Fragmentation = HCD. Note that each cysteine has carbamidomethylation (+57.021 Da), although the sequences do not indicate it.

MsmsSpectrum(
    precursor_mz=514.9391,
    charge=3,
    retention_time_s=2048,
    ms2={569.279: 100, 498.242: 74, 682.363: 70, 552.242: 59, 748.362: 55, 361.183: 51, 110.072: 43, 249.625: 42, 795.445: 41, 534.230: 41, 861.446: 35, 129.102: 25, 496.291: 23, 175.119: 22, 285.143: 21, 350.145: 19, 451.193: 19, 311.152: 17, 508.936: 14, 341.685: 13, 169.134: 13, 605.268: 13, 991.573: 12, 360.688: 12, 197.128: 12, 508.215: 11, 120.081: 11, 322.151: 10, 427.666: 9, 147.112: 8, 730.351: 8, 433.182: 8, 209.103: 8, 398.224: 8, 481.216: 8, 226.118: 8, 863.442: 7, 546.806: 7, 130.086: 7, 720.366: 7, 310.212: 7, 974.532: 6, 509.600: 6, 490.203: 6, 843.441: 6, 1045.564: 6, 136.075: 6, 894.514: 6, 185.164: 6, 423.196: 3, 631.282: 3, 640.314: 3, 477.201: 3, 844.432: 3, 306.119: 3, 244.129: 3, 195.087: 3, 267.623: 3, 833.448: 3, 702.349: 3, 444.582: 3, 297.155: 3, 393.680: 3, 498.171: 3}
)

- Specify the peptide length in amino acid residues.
  14 residues in total.

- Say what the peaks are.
  175.119 = y1+ +R, 361.183 = y3+ +GE, 498.242 = y4+ +H, 249.625 = y4++, 569.279 = y5+ +A, 285.143 = y5++, 682.363 = y6+ +L, 341.685 = y6++, 795.445 = y7+ +L, 398.224 = y7++, 894.514 = y8+ +V, 991.573 = y9+ +P, 496.291 = y9++, 546.806 = y10++ +T, 350.145 = b3+ +[Gln->pyro-Glu]-QTH, 451.193 = b4+ +T, 552.242 = b5+ +T, 748.362 = b7+ +PV, 861.446 = b8+ +L, 974.532 = b9+ +L, 1045.564 = b10+ +A, 481.216 = y4-NH3+, 433.182 = b4-H2O+, 534.230 = b5-H2O+, 631.282 = b6-H2O+, 730.351 = b7-H2O+, 843.441 = b8-H2O+, 322.151 = a3+, 423.196 = a4+, 720.366 = a7+, 833.448 = a8+, 508.936 = p-H2O+++, 169.134 = int(PV-CO), 195.087 = int(HG), 197.128 = int(PV), 209.103 = int(AH), 310.212 = int(PVL), 110.072 = Imm-H

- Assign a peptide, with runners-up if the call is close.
  [Gln->pyro-Glu]-QTHTTPVLLAHGER
Estimated confidence: 0.99

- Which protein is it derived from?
  26S proteasome non-ATPase regulatory subunit 2 (PSMD2, Q13200), residues 866 to 879.